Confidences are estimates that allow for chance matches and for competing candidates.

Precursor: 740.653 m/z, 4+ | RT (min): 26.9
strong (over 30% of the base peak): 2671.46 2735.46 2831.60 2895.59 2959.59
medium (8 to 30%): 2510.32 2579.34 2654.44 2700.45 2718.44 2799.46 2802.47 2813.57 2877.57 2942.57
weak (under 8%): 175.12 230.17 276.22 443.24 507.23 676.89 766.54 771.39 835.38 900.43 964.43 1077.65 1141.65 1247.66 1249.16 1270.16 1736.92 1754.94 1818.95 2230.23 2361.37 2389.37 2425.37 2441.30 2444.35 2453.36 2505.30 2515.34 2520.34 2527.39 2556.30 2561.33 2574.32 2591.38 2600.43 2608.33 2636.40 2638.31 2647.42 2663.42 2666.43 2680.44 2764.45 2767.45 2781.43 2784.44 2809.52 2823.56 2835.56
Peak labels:
- y1, 175.12
- y4-CH4SO, 443.24
- y4, 507.23
- y7-CH4SO, 771.39
- y7, 835.38
- y8-CH4SO, 900.43
- y8, 964.43
- b4-CH4SO, 1077.65
- b4, 1141.65
- y13-CH4SO, 1754.94
- y13, 1818.95
- b13-CH4SO, 2389.37
- a13, 2425.37
- y16-CH4SO, 2444.35
- b13, 2453.36
- b15, 2671.46
- b16-H2O, 2767.45
- parent, 2959.59
Peptide matches:
1) [TMTpro]-M[Oxidation]K[TMTpro]QEPVK[TMTpro]PEEGRDM[Oxidation]ANR, probability 0.90
Mods: a TMTpro tag on the N-terminus, oxidation on M1, a TMTpro tag on K2, a TMTpro tag on K7 and oxidation on M14
Chemical formula: C106[13C]21H214N30[15N]6O39S2
Bond coverage: 6 of 16
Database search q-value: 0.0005
Protein's organism: Rattus norvegicus

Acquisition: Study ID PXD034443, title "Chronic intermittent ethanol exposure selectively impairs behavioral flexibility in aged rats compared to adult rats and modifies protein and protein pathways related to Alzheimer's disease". The sample was sourced from Rattus norvegicus. The protein sample was treated with trypsin for digestion. Instrument | Q Exactive HF.